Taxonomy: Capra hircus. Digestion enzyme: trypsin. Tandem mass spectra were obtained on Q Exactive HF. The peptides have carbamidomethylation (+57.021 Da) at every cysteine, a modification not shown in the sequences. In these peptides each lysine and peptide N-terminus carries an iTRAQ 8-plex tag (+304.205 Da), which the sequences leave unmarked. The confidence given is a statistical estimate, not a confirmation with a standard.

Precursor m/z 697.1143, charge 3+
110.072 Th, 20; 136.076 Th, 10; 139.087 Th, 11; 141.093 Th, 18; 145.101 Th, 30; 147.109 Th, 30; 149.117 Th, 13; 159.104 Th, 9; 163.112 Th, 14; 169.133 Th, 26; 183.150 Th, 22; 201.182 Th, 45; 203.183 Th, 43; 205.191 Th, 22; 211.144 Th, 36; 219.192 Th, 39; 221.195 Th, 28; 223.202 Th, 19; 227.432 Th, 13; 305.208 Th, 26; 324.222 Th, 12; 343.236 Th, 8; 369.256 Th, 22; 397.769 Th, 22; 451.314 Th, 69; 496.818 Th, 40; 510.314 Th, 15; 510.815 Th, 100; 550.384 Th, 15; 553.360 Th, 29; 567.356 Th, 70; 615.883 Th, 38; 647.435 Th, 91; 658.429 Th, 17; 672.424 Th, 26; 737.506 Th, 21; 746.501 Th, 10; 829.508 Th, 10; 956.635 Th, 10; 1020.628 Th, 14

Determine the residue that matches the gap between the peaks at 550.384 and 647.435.
A gap of 97.051 fits proline (P), residue mass 97.053.

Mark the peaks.
- 451.314: y1
- 550.384: y2
- 647.435: y3
- 324.222: y3^2
- 746.501: y4
- 956.635: y6
- 737.506: b1
- 369.256: b1^2
- 397.769: b2^2
- 1020.628: b4
- 510.815: b4^2
- 567.356: b5^2
- 615.883: b6^2
- 672.424: b7^2
- 183.150: internal LP-CO
- 211.144: internal LP
- 305.208: intact tag

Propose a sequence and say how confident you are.
KGPELPLVPVK (0.90)

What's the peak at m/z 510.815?
The peak at m/z 510.815 is b4^2: the first 4 residues (KGPE), charge 2+.